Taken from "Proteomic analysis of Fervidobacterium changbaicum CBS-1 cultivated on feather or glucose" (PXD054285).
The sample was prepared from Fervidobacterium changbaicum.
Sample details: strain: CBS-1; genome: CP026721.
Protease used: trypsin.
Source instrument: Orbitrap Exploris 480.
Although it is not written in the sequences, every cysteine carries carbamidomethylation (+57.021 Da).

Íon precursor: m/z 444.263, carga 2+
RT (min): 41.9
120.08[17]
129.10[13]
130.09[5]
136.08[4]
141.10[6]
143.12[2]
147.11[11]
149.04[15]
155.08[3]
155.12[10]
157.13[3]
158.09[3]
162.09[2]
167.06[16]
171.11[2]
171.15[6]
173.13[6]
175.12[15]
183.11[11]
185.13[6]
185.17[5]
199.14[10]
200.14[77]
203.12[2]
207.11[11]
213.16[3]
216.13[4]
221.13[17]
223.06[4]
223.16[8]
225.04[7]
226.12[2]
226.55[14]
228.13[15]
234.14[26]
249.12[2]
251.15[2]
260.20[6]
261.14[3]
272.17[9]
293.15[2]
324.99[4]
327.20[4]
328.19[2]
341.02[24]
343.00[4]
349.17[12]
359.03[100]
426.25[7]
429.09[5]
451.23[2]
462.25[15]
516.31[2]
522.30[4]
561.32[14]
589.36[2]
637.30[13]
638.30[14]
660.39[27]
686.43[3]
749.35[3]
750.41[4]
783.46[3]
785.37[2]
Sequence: NIVVLDSK
Estimated confidence: 99%
Close rivals: nothing close
Modified residues: none | Calculated mass: 886.5124 Da | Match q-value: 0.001 | Protein match: DegV family protein (CBS1_01565, A0ABX5QQB1) | Location: 108-115
Peak labels:
y1-H2O: 129.10
y1-NH3: 130.09
y1: 147.11
a2: 200.14
y2-H2O: 216.13
b2: 228.13
y2: 234.14
b3: 327.20
internal VLD: 328.19
y3: 349.17
y4: 462.25
y5: 561.32
y6: 660.39